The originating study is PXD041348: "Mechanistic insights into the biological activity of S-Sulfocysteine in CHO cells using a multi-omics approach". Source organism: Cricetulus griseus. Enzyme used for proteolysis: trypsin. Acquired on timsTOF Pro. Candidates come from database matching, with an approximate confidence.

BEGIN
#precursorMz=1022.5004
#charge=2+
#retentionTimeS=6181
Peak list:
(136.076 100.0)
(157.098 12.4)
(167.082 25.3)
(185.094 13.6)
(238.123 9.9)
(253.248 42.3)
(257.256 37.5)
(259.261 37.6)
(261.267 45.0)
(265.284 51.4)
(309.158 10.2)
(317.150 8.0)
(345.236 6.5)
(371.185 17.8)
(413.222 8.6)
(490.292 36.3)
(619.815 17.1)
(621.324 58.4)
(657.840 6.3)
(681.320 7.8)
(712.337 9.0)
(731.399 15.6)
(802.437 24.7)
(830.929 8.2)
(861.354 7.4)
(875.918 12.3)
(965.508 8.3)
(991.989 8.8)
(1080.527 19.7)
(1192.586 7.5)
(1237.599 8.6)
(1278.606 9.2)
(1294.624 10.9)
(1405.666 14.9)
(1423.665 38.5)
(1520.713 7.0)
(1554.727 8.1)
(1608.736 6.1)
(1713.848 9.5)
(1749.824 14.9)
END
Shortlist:
* [TMTpro]-GQPGSAYDGTGQPSAAYL 0.90
Modifications: a TMTpro tag on the N-terminus | Chemical formula: C83[13C]7H135N21[15N]2O31 | Theoretical neutral mass: 2042.9870 Da | Backbone bonds with an ion: 8 of 17 | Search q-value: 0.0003 | Precursor neutral mass: 2042.986 Da | Residues the ladder does not order: G1-Q2, P3-S5, G9-Q12, S14-A16, Y17-L18
Labelled peaks:
y6: 621.324
y16: 1554.727
b2: 490.292
b5: 731.399
b6: 802.437
b7: 965.508
b8: 1080.527
b12: 1423.665
b13: 1520.713
b16: 1749.824
b11-NH3: 1278.606
b12-H2O: 1405.666
Imm-Y: 136.076